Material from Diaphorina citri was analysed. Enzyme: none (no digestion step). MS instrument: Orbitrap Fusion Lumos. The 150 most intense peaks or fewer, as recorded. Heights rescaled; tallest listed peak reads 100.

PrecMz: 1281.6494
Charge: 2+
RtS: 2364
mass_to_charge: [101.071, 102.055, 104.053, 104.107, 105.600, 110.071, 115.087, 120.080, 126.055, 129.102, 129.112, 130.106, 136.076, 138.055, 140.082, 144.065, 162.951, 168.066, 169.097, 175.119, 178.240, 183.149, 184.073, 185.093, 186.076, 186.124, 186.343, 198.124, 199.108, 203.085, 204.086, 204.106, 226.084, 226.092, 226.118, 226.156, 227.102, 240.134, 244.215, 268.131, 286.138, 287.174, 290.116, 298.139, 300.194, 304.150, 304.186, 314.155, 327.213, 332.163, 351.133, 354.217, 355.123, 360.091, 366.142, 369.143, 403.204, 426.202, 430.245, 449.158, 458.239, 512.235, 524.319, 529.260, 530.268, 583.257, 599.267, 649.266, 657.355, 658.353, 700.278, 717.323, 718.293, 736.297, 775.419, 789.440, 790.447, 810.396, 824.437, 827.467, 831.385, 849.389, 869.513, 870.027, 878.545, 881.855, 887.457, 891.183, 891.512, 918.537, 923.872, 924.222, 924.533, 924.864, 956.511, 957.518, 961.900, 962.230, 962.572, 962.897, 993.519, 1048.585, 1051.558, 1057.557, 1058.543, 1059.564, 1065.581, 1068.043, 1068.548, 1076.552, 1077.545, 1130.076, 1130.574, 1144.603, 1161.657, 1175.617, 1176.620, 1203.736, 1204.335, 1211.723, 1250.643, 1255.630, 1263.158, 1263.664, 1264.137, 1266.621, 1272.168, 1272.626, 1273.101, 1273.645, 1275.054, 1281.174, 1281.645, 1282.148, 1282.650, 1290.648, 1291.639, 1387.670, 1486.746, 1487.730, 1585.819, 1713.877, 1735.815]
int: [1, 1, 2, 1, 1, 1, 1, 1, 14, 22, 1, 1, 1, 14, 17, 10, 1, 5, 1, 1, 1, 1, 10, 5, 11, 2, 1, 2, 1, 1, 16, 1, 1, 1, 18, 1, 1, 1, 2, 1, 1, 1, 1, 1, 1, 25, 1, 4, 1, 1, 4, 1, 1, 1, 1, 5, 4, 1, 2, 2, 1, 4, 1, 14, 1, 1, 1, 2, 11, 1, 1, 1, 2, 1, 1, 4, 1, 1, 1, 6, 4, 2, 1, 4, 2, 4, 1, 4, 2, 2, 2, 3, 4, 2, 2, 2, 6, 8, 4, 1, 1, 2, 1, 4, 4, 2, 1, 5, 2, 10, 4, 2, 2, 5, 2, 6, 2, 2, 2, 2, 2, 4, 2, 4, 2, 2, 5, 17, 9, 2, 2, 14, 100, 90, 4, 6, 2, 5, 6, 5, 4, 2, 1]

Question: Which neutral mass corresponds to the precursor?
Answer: Neutral mass: 2561.284 Da; formula: (m/z − 1.00728) × 2.

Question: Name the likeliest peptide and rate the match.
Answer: LSMAMDSLKVVDQSTEGLKPQPST
Posterior probability: 0.99
Alternative assignments: none in contention

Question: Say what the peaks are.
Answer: Q immonium (101.071), y1-H2O (102.055), M immonium (104.053), y3-H2O (286.138), int. SMA (290.116), y3 (304.150), b3-H2O (314.155), b3 (332.163), int. KPQ (354.217), b4 (403.204), y5-NH3 (512.235), y5 (529.260), y5 isotope (530.268), b6 (649.266), y6 (657.355), y6 isotope (658.353), b7-H2O (718.293), b7 (736.297), y8 (827.467), b8-H2O (831.385), b8 (849.389), y9 (956.511), y18++ (957.518), y10 (1057.557), b10-H2O (1058.543), b10 (1076.552), b10 isotope (1077.545), b21++ (1130.076), b21++ isotope (1130.574), y11 (1144.603), b11 (1175.617), b11 isotope (1176.620), y12-NH3 (1255.630), y12 (1272.626), b12-NH3 (1273.645), prec++ (1281.645), prec++ isotope (1282.148), prec++ 2nd isotope (1282.650), b12 (1290.648), y13 (1387.670), y14 (1486.746), b14-H2O (1487.730), y15 (1585.819), y16 (1713.877), b16 (1735.815)

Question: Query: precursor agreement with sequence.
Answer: theoretical_mz=1281.6431; error=+4.9 ppm.

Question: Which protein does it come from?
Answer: Uncharacterized protein LOC113470588 (LOC113470588, A0A3Q0J8Z6), residues 53 to 76.

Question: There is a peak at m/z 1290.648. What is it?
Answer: m/z 1290.648 corresponds to b12, i.e. the first 12 residues (LSMAMDSLKVVD), charge 1+.

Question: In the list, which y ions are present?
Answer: y3, y5, y6, y8, y9, y10, y11, y12, y13, y14, y15, y16 and y18.